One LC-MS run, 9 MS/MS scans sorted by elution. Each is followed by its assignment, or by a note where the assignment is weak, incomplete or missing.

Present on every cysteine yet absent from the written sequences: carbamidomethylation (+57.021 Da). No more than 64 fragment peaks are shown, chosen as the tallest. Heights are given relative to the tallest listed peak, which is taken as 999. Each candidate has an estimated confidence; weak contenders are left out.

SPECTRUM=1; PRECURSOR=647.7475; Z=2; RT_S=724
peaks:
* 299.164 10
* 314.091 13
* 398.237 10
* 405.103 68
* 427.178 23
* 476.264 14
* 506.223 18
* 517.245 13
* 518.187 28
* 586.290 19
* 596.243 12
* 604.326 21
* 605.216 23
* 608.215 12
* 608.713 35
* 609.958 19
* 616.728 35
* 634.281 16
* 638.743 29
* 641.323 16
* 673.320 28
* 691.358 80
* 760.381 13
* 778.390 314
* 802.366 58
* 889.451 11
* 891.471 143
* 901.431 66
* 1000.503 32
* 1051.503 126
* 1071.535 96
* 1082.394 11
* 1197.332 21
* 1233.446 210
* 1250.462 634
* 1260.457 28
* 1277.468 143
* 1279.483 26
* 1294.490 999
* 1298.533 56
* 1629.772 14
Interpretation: no confident match

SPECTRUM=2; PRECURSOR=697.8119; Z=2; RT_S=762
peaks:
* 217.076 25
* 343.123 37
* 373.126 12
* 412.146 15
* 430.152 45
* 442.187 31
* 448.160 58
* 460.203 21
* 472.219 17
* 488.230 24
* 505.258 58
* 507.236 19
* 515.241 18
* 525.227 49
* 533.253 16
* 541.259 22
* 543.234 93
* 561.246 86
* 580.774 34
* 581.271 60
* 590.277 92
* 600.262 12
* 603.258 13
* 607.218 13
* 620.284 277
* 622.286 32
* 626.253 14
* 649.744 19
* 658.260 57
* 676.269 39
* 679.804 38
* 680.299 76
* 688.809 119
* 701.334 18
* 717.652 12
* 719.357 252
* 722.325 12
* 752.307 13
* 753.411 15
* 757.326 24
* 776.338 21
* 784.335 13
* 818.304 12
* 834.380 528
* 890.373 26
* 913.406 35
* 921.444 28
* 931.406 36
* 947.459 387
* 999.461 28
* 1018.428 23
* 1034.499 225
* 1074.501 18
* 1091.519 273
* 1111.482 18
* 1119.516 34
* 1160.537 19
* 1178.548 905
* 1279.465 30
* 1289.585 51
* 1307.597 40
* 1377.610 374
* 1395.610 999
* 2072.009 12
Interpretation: unknown

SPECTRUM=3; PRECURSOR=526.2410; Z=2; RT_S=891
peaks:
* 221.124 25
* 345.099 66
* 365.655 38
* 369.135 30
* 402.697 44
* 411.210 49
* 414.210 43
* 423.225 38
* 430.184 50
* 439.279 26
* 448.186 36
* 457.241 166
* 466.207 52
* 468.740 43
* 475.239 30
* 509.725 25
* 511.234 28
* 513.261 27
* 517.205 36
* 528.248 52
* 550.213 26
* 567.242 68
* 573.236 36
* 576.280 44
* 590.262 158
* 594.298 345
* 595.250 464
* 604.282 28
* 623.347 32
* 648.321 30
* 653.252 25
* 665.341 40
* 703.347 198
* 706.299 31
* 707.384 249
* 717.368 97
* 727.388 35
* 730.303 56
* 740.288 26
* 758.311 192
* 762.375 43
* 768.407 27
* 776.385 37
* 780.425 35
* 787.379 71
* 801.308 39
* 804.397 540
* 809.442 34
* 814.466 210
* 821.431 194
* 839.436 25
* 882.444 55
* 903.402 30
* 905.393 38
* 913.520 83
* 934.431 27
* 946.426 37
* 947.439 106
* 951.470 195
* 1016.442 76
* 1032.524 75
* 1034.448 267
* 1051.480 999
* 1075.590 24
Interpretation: DDNIHYFK (confident, 98%)
Molecular formula: C48H66N12O15
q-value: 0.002
Organism: Periconia digitata
Annotation: 457.241 is y3; 594.298 is y4; 707.384 is y5; 821.431 is y6; 468.740 is y7(2+); 345.099 is b3; 595.250 is b5; 758.311 is b6; 905.393 is b7; 804.397 is y6-NH3; 740.288 is b6-H2O; 1051.480 is prec

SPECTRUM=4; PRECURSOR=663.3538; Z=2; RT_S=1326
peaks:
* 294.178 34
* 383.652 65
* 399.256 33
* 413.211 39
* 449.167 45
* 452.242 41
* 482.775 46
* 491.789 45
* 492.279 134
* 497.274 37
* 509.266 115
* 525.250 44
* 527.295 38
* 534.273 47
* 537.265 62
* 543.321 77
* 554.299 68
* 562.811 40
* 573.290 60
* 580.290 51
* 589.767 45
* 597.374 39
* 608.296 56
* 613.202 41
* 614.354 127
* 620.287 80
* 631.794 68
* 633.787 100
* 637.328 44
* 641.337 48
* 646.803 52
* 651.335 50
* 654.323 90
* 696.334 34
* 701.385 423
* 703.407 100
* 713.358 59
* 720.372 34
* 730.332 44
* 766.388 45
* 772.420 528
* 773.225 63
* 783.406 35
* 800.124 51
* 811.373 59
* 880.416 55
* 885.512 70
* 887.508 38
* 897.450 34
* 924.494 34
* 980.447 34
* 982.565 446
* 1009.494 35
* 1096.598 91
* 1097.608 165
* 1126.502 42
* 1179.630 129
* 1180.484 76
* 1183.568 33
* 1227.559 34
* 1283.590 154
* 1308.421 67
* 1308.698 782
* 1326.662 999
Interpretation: unidentified

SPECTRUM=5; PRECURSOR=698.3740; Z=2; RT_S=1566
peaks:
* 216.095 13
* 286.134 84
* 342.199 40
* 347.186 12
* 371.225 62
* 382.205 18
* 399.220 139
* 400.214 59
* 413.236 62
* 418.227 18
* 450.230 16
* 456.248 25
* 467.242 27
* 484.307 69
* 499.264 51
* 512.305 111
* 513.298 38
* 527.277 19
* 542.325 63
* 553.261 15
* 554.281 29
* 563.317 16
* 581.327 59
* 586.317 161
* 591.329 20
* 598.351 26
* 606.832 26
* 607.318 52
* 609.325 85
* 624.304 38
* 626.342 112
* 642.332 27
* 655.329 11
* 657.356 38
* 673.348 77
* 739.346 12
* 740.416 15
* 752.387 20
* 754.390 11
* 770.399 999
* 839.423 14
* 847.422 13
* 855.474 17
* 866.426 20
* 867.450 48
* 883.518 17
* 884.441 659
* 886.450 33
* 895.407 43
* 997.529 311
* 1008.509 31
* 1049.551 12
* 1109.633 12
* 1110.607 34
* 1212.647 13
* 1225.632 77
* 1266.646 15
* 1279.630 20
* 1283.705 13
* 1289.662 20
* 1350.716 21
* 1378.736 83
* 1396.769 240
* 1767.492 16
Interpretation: unassigned

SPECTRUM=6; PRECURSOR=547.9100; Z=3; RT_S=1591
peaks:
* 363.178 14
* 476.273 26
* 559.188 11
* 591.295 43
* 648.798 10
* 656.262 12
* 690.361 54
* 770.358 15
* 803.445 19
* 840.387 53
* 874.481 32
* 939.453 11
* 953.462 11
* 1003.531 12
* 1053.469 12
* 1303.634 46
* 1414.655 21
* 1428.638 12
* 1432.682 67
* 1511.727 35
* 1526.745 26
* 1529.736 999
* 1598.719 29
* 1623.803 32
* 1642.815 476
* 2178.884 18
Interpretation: no reliable match

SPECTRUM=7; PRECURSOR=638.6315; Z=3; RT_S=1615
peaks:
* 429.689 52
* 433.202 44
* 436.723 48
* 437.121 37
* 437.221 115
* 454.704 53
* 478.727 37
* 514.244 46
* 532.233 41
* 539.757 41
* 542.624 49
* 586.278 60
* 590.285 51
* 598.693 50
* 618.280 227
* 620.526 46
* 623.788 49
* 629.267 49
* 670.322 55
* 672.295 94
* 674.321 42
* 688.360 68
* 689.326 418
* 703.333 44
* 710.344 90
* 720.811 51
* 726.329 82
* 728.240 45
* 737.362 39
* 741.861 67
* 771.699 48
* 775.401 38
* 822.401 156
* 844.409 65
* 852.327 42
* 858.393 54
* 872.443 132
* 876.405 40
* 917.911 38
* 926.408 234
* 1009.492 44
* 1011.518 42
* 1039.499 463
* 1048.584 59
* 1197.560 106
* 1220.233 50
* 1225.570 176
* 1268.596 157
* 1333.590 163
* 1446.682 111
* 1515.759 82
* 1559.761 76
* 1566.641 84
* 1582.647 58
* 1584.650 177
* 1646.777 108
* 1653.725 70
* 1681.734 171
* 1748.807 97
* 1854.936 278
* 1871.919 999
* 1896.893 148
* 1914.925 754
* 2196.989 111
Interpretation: no reliable match

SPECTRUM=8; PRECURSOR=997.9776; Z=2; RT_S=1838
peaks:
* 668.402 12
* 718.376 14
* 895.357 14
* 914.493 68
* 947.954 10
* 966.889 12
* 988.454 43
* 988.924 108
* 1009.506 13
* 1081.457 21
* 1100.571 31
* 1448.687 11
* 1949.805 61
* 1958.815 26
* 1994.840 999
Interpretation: FSTDATSNAWPVTISNQR (tentative, 60%)
Annotation: 718.376 is y6; 914.493 is y8; 1100.571 is y9; 1081.457 is b10

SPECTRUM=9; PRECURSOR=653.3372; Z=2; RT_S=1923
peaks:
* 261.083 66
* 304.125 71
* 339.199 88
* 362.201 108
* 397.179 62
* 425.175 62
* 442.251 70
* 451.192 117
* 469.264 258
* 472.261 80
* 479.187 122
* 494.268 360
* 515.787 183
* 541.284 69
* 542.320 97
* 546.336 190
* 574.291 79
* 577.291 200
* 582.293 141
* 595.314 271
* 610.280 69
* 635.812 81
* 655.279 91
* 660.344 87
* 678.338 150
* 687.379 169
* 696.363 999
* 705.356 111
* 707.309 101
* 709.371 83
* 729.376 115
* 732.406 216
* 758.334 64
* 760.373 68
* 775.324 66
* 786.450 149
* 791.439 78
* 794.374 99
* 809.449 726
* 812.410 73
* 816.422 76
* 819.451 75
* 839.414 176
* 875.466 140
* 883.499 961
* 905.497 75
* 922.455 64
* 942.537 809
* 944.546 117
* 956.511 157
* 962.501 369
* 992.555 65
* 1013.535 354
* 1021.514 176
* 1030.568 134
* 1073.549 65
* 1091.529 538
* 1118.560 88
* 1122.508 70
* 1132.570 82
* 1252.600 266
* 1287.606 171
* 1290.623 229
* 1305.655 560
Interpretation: TLESGIQEMLGK (leaning, 75%)
Annotation: 577.291 is y5; 705.356 is y6; 875.466 is y8; 962.501 is y9; 1091.529 is y10; 729.376 is b7; 1073.549 is y10-H2O

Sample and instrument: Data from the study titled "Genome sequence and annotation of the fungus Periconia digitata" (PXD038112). The sample was prepared from Periconia digitata. The protein sample was treated with trypsin for digestion. What were the spectra measured on? timsTOF Pro.